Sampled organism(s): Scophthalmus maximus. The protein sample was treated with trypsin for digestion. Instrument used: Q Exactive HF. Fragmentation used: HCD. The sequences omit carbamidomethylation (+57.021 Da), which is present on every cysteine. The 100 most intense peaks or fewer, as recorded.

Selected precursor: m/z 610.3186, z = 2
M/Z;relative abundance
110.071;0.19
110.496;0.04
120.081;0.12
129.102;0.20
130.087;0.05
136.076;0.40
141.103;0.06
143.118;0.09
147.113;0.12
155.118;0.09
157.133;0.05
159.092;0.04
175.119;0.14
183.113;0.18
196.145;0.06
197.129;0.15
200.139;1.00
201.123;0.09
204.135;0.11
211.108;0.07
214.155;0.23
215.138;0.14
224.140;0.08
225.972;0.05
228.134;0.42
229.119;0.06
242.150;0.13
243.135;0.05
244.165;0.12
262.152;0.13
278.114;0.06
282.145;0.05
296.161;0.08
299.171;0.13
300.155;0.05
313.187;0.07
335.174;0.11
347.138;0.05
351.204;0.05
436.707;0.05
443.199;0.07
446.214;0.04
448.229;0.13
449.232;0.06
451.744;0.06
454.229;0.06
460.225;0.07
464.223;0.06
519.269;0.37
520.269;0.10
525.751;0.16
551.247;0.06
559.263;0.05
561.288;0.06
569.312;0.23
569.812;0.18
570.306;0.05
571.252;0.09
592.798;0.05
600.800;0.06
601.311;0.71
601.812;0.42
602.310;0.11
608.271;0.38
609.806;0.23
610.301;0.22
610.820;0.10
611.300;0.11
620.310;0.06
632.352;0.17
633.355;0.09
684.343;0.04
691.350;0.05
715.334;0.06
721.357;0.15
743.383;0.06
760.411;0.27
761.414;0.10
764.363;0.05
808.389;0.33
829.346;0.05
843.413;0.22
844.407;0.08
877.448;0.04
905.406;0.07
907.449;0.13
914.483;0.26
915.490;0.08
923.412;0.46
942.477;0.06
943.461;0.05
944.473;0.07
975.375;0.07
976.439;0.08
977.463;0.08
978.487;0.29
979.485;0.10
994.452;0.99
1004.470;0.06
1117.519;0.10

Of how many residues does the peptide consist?
Number of residues: 10.

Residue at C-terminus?
Arginine, written R.

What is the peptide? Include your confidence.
{"QLAM[Oxidation]QIAWSR": "firm, 99%"}

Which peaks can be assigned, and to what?
Imm-W (159.092); y1 (175.119); a2 (214.155); b2-H2O (224.140); b2 (242.150); y2 (262.152); b3-NH3 (296.161); b3 (313.187); internal AM[Oxidation]Q (347.138); b4-NH3 (443.199); y3 (448.229); y3 isotope (449.232); y7++ (454.229); b4 (460.225); y4 (519.269); y4 isotope (520.269); b5-NH3 (571.252); prec-H2O++ (601.311); prec-H2O++ isotope (601.812); prec-H2O++ 2nd isotope (602.310); y5 (632.352); y5 isotope (633.355); b6-NH3 (684.343); y6-NH3 (743.383); y6 (760.411); y6 isotope (761.414); y7 (907.449); y8-CH4SO (914.483); y8-CH4SO isotope (915.490); y8 (978.487); y8 isotope (979.485)
Further peaks fit a co-eluting peptide: NLADSIGSEMGK [z=2] - y1 (147.113); y2 (204.135); b2 (228.134); b3 (299.171); y3 (335.174); y5 (551.247); y6 (608.271); y7 (721.357); y8 (808.389); y9 (923.412); y10 (994.452)